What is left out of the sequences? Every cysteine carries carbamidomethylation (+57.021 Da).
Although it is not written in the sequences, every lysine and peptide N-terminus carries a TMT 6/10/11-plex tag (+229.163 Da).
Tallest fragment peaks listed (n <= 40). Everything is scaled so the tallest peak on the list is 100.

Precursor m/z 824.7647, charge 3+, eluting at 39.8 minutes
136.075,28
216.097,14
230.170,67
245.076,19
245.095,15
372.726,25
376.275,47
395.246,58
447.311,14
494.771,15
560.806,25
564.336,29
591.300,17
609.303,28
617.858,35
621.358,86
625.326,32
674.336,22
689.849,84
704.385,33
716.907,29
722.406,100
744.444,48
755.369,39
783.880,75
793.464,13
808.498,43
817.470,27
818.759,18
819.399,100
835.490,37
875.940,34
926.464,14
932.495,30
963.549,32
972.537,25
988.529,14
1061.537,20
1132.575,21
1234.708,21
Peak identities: 376.275 -> y1 | 564.336 -> y3 | 621.358 -> y4 | 722.406 -> y5 | 835.490 -> y6 | 963.549 -> y8 | 395.246 -> b3^2 | 560.806 -> b6^2 | 625.326 -> b7^2 | 689.849 -> b8^2 | 755.369 -> b9^2 | 783.880 -> b10^2 | 819.399 -> b11^2 | 875.940 -> b12^2 | 926.464 -> b13^2 | 818.759 -> p-H2O^3 | 216.097 -> int. TGG | 230.170 -> cleaved tag
Best hit: SKDMAEEEMGALTGGMK
Estimated probability: 99%
Runners-up: none
Modifications: only the fixed ones; Theoretical neutral mass: 2471.2679 Da; Bonds covered: 11 of 16; From protein: Nucleoid-associated protein DQK91_10165 (DQK91_10165, A0A6P1ZI40); Residues the ladder does not order: S1-D3, M4-E6, G15-M16

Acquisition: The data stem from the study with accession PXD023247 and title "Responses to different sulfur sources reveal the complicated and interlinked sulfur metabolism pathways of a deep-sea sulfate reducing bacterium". The sample is from Oceanidesulfovibrio marinus. Conditions of this sample: run type: fraction series; strain: CS1; material: cells. For digestion, trypsin was used. Instrument used: Q Exactive Plus. Fragmentation used: HCD.